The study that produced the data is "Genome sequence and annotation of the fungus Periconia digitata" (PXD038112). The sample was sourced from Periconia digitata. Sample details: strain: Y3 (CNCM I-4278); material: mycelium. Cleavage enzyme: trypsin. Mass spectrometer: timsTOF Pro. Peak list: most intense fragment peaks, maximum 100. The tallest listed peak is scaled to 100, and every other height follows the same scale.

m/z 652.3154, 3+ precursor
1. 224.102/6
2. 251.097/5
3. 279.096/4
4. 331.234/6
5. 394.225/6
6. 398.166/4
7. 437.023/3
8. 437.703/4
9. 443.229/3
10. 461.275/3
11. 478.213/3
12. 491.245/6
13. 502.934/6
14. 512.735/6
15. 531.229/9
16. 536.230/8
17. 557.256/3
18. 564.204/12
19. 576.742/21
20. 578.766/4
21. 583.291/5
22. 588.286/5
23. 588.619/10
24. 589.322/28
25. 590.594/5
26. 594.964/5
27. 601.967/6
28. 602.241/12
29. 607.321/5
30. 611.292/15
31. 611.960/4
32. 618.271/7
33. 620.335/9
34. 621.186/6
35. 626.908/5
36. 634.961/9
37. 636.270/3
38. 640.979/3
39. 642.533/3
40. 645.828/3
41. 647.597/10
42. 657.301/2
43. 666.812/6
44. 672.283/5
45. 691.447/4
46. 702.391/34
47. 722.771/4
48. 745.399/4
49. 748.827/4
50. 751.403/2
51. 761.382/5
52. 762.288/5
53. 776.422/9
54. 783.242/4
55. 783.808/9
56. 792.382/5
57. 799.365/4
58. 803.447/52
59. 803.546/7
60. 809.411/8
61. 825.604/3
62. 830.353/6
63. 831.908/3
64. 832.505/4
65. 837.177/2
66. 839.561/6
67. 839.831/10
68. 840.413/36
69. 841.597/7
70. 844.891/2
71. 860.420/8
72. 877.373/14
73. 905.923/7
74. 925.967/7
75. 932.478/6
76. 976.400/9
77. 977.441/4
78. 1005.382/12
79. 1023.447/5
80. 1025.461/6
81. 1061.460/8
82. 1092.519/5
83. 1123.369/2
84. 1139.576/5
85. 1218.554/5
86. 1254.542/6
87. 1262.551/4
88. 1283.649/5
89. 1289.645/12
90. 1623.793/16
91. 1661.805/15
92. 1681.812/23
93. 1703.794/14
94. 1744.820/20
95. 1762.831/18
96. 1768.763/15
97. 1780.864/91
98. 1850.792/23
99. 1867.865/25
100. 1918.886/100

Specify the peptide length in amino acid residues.
Residues: 18.

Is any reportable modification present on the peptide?
Nope.

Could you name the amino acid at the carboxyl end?
Lysine, K.

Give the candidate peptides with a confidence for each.
  SSTGTTHFGFETIEEALK: near certain

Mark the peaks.
ion	m/z
y16	1780.864
y7	803.447
y15^2+	840.413
y6	702.391
y5	589.322
y17	1867.865
b11^2+	576.742
y16-18	1762.831
y15-18	1661.805
b12-18^2+	618.271
int FETI	491.245
y3	331.234
y8	932.478
y13^2+	761.382
b10	1023.447
b7	672.283
y11	1283.649
y15-17^2+	831.908

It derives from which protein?
2-methoxy-6-polyprenyl-1,4-benzoquinol methylase, mitochondrial (COQ5, A0A9W4U8J2), residues 73 to 90.